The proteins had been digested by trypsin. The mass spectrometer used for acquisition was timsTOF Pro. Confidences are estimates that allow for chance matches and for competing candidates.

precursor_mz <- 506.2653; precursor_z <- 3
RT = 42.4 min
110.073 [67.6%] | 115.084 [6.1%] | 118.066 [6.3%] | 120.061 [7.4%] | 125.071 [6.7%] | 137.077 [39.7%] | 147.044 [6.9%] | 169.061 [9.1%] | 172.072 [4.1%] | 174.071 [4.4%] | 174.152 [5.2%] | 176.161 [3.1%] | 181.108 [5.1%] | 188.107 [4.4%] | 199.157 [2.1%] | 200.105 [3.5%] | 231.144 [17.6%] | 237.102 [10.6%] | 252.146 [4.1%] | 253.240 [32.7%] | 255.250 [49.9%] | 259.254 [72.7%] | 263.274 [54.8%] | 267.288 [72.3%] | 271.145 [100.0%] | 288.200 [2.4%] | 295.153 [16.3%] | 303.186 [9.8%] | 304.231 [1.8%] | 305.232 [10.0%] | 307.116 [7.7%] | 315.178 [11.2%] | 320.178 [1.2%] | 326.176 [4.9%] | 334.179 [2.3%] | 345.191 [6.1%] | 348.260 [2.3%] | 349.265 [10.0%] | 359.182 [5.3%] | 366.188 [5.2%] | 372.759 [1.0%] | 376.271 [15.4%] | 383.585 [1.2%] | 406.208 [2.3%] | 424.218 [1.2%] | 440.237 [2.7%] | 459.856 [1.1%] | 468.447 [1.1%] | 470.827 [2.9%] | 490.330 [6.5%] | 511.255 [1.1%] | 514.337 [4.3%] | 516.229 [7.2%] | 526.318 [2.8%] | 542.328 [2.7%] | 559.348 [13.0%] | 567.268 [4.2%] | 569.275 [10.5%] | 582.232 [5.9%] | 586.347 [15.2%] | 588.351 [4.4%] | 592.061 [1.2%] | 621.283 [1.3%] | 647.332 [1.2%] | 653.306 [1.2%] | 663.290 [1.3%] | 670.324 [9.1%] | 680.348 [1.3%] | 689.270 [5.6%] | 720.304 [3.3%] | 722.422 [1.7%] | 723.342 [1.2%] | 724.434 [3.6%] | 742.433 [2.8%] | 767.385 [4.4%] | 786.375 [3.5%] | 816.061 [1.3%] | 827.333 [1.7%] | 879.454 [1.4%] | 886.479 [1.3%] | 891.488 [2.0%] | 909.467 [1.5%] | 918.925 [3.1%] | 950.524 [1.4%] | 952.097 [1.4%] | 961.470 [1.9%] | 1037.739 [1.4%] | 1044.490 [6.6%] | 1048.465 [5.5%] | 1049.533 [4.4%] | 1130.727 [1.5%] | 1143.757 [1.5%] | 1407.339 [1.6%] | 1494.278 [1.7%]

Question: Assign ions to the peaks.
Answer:
mz,ion
110.073,immonium H
295.153,y2-17
559.348,a3
569.275,y5
670.324,y6
1044.490,y9
366.188,y3-17
767.385,y7
440.237,y4
348.260,a1
653.306,y6-17

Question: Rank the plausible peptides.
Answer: (tmtpro)-APNYPTEGAHR (high)